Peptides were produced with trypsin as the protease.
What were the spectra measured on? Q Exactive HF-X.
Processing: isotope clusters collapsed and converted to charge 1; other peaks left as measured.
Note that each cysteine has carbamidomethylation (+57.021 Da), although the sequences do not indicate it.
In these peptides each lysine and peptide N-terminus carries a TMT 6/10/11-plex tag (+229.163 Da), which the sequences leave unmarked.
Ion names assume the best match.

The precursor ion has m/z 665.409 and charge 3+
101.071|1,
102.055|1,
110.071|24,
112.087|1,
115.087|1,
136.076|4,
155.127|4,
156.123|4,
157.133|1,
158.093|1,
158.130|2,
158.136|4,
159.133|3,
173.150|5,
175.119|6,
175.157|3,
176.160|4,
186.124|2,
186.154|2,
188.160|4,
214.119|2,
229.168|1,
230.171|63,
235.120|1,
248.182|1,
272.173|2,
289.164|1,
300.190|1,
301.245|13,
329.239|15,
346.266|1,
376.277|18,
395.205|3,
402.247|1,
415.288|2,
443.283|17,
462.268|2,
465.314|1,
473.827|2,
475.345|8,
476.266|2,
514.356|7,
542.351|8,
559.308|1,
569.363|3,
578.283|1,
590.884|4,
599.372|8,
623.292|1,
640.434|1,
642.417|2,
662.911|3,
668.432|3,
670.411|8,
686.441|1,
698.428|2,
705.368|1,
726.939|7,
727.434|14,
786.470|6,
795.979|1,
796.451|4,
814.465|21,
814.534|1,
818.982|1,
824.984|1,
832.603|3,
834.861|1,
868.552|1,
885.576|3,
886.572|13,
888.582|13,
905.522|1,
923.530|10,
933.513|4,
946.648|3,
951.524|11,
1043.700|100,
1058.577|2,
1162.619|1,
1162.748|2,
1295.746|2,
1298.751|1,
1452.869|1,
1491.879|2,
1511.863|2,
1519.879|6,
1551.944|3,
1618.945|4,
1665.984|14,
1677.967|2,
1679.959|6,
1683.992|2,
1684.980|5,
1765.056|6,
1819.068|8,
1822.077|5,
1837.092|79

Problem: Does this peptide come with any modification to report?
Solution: Nope.

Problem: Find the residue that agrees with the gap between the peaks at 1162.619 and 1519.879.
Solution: The residue matching the gap of 357.260 is lysine (K) with a TMT 6/10/11-plex tag, residue mass 357.258.

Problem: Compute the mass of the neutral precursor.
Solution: Neutral mass: 1993.205 Da; formula: (m/z − 1.00728) × 3.

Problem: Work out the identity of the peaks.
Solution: 376.277 -> y1 +K, 475.345 -> y2 +V, 832.603 -> y3 +K, 946.648 -> y4 +N, 473.827 -> y4 2+, 1043.700 -> y5 +P, 590.884 -> y6 2+ +H, 662.911 -> y8 2+ +GS, 698.428 -> y9 2+ +A, 1452.869 -> y10 +G, 726.939 -> y10 2+, 1551.944 -> y11 +V, 1665.984 -> y12 +N, 329.239 -> b1 +V, 443.283 -> b2 +N, 542.351 -> b3 +V, 599.372 -> b4 +G, 670.411 -> b5 +A, 727.434 -> b6 +G, 814.465 -> b7 +S, 951.524 -> b8 +H, 476.266 -> b8 2+, 1162.619 -> b10 +PN, 1519.879 -> b11 +K, 1618.945 -> b12 +V, 465.314 -> y4-NH3 2+, 824.984 -> y12-NH3 2+, 796.451 -> b7-H2O, 933.513 -> b8-H2O, 301.245 -> a1, 415.288 -> a2, 514.356 -> a3, 642.417 -> a5, 786.470 -> a7, 923.530 -> a8, 1491.879 -> a11, 186.124 -> int(NV-CO), 214.119 -> int(NV), 235.120 -> int(HP), 569.363 -> int(PNK), 668.432 -> int(PNKV), 110.071 -> immonium H, 230.171 -> intact tag

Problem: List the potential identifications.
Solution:
1) VNVGAGSHPNKVK [0.99]

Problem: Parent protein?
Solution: Filamin-A (FLNA, P21333), residues 761 to 773.